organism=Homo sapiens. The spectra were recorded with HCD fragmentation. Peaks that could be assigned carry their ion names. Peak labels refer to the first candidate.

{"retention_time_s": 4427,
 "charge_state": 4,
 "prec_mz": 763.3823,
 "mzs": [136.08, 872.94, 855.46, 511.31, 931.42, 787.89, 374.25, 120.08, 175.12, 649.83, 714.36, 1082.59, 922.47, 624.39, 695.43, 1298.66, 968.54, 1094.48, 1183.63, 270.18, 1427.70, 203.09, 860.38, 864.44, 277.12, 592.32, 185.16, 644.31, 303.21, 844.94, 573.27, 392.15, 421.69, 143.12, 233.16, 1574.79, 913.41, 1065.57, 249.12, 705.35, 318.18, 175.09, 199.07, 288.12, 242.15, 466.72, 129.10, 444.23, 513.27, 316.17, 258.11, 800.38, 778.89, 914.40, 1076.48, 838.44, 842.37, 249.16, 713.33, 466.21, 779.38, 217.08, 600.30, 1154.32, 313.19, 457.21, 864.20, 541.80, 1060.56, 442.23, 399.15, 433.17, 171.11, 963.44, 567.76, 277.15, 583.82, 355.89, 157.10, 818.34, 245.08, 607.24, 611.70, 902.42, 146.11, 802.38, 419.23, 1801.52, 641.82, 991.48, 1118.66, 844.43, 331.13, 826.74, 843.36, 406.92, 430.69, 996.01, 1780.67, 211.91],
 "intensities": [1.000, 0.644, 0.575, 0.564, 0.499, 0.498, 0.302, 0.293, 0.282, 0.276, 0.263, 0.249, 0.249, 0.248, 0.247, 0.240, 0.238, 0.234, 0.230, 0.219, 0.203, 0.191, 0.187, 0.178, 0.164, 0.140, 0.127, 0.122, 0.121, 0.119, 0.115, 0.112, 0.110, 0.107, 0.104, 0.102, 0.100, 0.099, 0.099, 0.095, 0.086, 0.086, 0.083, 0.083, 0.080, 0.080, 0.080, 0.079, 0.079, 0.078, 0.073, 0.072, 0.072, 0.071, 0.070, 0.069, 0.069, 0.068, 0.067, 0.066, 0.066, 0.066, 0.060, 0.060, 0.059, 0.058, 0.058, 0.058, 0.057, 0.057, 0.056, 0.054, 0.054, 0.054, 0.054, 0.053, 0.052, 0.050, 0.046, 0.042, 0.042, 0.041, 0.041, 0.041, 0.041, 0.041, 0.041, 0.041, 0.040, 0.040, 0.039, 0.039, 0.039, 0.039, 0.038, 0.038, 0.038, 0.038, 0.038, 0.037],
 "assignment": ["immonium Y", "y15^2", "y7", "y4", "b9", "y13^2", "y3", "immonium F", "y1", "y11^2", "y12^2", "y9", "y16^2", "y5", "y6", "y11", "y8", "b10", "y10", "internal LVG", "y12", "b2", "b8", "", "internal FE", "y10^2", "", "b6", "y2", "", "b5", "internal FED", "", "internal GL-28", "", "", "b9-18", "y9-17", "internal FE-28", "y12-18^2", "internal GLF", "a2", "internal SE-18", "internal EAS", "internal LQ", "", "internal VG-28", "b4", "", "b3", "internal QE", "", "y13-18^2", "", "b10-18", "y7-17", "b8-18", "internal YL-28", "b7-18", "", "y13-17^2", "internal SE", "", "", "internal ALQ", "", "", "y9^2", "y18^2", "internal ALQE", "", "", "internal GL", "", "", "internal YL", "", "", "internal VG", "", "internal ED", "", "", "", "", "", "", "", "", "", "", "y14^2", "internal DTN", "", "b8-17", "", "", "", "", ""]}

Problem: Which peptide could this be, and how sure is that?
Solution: MALQEASEAYLVGLFEDTNLC[Carbamidomethyl]AIHAKR
Certainty: very strong
Other contenders: none in contention

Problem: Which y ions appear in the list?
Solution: y1, y2, y3, y4, y5, y6, y7, y8, y9, y10, y11, y12, y13, y14, y15, y16 and y18.

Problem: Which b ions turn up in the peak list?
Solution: b2, b3, b4, b5, b6, b8, b9 and b10.

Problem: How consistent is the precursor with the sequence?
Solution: The m/z should be 763.3823 in theory, so the error is 0.0 ppm.

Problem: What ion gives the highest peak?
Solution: The ion immonium Y accounts for m/z 136.08: the immonium ion of tyrosine.